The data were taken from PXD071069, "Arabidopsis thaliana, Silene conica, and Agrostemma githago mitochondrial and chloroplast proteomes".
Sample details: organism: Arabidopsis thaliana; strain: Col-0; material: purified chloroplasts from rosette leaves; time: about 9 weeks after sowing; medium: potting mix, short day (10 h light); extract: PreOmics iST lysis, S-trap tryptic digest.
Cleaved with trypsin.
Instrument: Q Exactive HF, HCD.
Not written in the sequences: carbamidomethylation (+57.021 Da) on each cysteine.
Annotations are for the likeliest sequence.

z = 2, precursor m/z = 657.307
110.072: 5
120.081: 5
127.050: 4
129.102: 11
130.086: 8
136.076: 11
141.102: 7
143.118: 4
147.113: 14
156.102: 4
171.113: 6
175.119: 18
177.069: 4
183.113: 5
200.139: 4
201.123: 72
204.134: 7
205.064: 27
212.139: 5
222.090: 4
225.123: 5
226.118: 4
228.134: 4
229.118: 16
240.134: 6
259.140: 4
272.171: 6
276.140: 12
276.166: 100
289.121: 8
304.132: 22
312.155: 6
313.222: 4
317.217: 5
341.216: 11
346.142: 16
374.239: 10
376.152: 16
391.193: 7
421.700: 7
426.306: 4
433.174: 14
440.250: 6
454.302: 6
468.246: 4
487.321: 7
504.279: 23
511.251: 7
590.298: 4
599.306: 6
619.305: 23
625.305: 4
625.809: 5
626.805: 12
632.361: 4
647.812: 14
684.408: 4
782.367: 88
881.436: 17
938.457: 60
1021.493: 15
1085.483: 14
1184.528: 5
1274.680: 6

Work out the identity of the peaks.
175.12 → y1 +R
276.17 → y2 +T
391.19 → y3 +D
504.28 → y4 +L
619.31 → y5 +D
782.37 → y6 +Y
881.44 → y7 +V
938.46 → y8 +G
1085.48 → y9 +M(ox)
229.12 → b2 +DI
376.15 → b3 +M(ox)
433.17 → b4 +G
259.14 → y2-NH3
1021.49 → y9-CH4SO
312.16 → b3-CH4SO
468.25 → b5-CH4SO
201.12 → a2
625.31 → p-CH4SO^2
177.07 → M(ox)G-CO internal
205.06 → M(ox)G internal
304.13 → M(ox)GV internal
136.08 → immonium Y
625.81 → p-CH4SO^2 13C

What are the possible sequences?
{"DIM(ox)GVYDLDTR": "confident"}

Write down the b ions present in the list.
b2, b3 and b4.

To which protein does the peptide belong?
Carbamoyl phosphate synthase small chain, chloroplastic (CARA, Q9LVW7, Arabidopsis thaliana), residues 159 to 169; the same sequence is also encoded elsewhere (other genes: 2).

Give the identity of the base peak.
m/z 276.166 = y2; the last 2 residues (TR), charge 1+.

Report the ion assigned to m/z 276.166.
The ion at m/z 276.166 is y2, corresponding to the last 2 residues (TR), charge 1+.